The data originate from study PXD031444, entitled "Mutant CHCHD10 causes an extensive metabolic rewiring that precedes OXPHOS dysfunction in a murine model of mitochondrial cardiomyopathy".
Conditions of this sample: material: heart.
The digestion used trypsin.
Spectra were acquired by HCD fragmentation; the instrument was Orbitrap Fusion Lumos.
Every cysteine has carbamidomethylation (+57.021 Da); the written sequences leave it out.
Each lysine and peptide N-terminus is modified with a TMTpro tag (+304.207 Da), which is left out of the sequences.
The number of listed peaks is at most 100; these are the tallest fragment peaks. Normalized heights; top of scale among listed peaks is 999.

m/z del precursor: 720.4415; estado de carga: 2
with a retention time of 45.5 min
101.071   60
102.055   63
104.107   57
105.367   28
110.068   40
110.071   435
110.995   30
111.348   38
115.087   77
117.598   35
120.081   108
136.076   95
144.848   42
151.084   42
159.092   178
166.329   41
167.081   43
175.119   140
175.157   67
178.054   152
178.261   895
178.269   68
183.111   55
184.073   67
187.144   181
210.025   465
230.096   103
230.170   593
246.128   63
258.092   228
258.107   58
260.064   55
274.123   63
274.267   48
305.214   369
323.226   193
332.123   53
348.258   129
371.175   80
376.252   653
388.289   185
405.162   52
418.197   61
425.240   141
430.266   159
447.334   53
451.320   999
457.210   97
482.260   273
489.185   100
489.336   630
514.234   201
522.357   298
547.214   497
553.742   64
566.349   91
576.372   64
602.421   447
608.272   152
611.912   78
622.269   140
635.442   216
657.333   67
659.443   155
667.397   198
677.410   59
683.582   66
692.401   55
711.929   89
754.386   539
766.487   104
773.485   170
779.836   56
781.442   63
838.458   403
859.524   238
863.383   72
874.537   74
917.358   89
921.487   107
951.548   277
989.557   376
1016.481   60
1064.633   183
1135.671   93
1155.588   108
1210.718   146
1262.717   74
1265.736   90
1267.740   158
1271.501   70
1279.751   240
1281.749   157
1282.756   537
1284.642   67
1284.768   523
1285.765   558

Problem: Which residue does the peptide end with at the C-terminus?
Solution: Lysine, K.

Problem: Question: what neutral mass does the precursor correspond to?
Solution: That works out to 1438.868 Da: (m/z − 1.00728) × 2.

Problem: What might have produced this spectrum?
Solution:
- ALLGNTDK | near certain

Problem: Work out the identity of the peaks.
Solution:
whole tag: 305.214
a1: 348.258
b1: 376.252
y1: 451.320
b2: 489.336
y2: 566.349
b3: 602.421
b4: 659.443
y3: 667.397
parent-NH3^2: 711.929
b5: 773.485
y4: 781.442
y5: 838.458
b6: 874.537
y6: 951.548
b7: 989.557
y7: 1064.633

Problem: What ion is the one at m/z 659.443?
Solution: m/z 659.443 corresponds to b4, i.e. the first 4 residues (ALLG), charge 1+.

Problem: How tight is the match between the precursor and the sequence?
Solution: Calculated m/z 720.4393 implies an error of +3.0 ppm.

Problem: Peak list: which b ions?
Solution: b1, b2, b3, b4, b5, b6 and b7.